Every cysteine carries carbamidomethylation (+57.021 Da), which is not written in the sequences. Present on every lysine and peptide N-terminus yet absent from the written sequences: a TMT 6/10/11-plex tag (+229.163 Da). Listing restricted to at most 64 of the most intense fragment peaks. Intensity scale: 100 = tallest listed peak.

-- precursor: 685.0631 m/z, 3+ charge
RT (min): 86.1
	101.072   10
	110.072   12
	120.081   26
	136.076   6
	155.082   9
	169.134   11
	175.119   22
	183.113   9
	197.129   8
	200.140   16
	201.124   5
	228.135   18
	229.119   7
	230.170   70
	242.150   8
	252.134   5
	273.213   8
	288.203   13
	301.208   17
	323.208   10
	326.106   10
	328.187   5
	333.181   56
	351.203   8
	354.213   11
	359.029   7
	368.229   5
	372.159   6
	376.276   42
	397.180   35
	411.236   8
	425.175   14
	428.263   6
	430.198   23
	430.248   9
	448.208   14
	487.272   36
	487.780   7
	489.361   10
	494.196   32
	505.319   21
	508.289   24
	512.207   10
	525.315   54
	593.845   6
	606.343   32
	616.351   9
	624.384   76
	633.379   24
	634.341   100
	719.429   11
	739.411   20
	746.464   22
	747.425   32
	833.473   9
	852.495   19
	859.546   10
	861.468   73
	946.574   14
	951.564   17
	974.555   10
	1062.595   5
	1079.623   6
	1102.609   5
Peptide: AEGFINLQVIDVPGPVR [99%]
Mods: only the fixed ones | Elemental formula: C91[13C]4H154N23[15N]O26 | Monoisotopic mass: 2052.1571 Da | Explained intensity: 66% | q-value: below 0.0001 | From protein: Titin (Ttn, A2ASS6) | Taxon: Mus musculus | Neutral mass: 2052.167 Da | Order not shown by the fragments: G14-V16
Ion assignments: {"y1": 175.12, "y4": 428.26, "y5": 525.32, "y6": 624.38, "y7": 739.41, "y8": 852.50, "y9": 951.56, "y10": 1079.62, "b1": 301.21, "b2": 430.25, "b3": 487.27, "b4": 634.34, "b5": 747.43, "b6": 861.47, "b7": 974.56, "b8": 1102.61, "y3-NH3": 354.21, "y4-NH3": 411.24, "y5-NH3": 508.29, "y10-NH3": 1062.60, "a1": 273.21, "a4": 606.34, "a5": 719.43, "a6": 833.47, "int PG": 155.08, "int VP-CO": 169.13, "int VP": 197.13, "int IN-CO": 200.14, "int ID-CO": 201.12, "int IN": 228.14, "int ID": 229.12, "int LQ": 242.15, "int PGP": 252.13, "int VID": 328.19, "int VPGP": 351.20, "imm Q": 101.07, "imm F": 120.08, "intact tag": 230.17}

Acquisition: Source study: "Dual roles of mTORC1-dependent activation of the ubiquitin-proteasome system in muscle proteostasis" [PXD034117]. Sample origin: Mus musculus. Recorded for this sample: material: skeletal muscle. The peptides result from digestion with trypsin. Data were collected on Q Exactive HF.